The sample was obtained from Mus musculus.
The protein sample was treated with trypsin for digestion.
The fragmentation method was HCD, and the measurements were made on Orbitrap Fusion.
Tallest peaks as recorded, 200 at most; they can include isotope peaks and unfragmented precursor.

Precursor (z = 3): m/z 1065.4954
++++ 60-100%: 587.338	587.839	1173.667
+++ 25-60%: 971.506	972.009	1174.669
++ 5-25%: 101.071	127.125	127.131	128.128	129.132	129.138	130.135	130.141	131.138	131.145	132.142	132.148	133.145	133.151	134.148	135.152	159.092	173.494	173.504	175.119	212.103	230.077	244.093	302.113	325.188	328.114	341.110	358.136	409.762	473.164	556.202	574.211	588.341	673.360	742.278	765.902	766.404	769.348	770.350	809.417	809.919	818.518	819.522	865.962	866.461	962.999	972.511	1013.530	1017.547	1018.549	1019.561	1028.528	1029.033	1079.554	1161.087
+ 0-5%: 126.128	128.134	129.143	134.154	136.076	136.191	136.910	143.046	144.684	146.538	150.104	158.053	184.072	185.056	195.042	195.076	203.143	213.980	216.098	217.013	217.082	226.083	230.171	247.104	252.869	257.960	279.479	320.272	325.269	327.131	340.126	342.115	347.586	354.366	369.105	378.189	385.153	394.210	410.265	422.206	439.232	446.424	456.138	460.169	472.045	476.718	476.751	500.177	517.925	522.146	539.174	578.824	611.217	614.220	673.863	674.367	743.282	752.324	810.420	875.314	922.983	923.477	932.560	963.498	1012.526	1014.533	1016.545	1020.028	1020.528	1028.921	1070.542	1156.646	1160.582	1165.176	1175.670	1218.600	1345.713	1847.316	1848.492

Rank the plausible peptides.
1. NDQDTWDYTNPNLSGQGDPGSNPNK(tmtpro)R: almost certain, 99%

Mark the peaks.
175.119 [y1+] | 818.518 [y4+] | 409.762 [y4++] | 932.560 [y5+] | 1173.667 [y8+] | 587.338 [y8++] | 1345.713 [y10+] | 673.360 [y10++] | 765.902 [y12++] | 809.417 [y13++] | 865.962 [y14++] | 922.983 [y15++] | 971.506 [y16++] | 1028.528 [y17++] | 1160.582 [y19++] | 230.077 [b2+] | 358.136 [b3+] | 473.164 [b4+] | 574.211 [b5+] | 875.314 [b7+] | 1156.646 [y8-NH3+] | 578.824 [y8-NH3++] | 962.999 [y16-NH3++] | 1070.542 [y18-NH3++] | 340.126 [b3-H2O+] | 341.110 [b3-NH3+] | 456.138 [b4-NH3+] | 556.202 [b5-H2O+] | 742.278 [b6-H2O+] | 212.103 [int NP] | 216.098 [int TN] | 217.082 [int DT] | 244.093 [int DQ] | 302.113 [int WD] | 325.188 [int PNL] | 327.131 [int GDPG] | 439.232 [int NPNL] | 460.169 [int DQDT] | 101.071 [imm Q] | 136.076 [imm Y] | 159.092 [imm W] | 126.128 [tag reporter] | 127.125 [tag reporter] | 127.131 [tag reporter] | 128.128 [tag reporter] | 128.134 [tag reporter] | 129.132 [tag reporter] | 129.138 [tag reporter] | 129.143 [tag reporter] | 130.135 [tag reporter] | 130.141 [tag reporter] | 131.138 [tag reporter] | 131.145 [tag reporter] | 132.142 [tag reporter] | 132.148 [tag reporter] | 133.145 [tag reporter] | 133.151 [tag reporter] | 134.148 [tag reporter] | 134.154 [tag reporter] | 135.152 [tag reporter] | 342.115 [b3-NH3+ isotope] | 410.265 [y4++ isotope] | 587.839 [y8++ isotope] | 588.341 [y8++ 2nd isotope] | 673.863 [y10++ isotope] | 674.367 [y10++ 2nd isotope] | 743.282 [b6-H2O+ isotope] | 766.404 [y12++ isotope] | 809.919 [y13++ isotope] | 810.420 [y13++ 2nd isotope] | 819.522 [y4+ isotope] | 866.461 [y14++ isotope] | 923.477 [y15++ isotope] | 963.498 [y16-NH3++ isotope] | 972.009 [y16++ isotope] | 972.511 [y16++ 2nd isotope] | 1161.087 [y19++ isotope] | 1174.669 [y8+ isotope] | 1175.670 [y8+ 2nd isotope]

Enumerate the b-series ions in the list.
b2, b3, b4, b5 and b7.

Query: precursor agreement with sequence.
The error is +0.7 ppm, given a calculated m/z of 1065.4947.